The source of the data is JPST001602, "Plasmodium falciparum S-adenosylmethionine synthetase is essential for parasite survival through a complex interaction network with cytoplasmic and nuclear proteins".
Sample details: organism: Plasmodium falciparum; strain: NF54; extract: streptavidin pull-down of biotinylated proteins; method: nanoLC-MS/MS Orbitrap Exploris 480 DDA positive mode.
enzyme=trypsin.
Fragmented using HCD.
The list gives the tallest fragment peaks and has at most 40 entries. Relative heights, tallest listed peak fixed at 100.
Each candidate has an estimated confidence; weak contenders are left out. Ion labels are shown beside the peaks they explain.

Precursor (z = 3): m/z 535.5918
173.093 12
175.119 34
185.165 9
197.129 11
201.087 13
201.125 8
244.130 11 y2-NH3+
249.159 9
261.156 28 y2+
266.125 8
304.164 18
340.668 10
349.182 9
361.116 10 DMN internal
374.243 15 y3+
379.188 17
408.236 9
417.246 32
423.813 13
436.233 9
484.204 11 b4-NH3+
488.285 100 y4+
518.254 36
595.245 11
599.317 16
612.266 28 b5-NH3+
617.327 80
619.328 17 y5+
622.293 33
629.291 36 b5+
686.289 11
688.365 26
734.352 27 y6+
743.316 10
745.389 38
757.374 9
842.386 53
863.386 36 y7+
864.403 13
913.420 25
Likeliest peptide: KEENQIEDMNINK, almost certain, 99%
Modified residues: none
Theoretical neutral mass: 1603.7512 Da
Intensity explained: 35%
Bond coverage: 7 of 12
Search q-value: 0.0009
Order not fixed by the main ion series: K1-Q5, N12-K13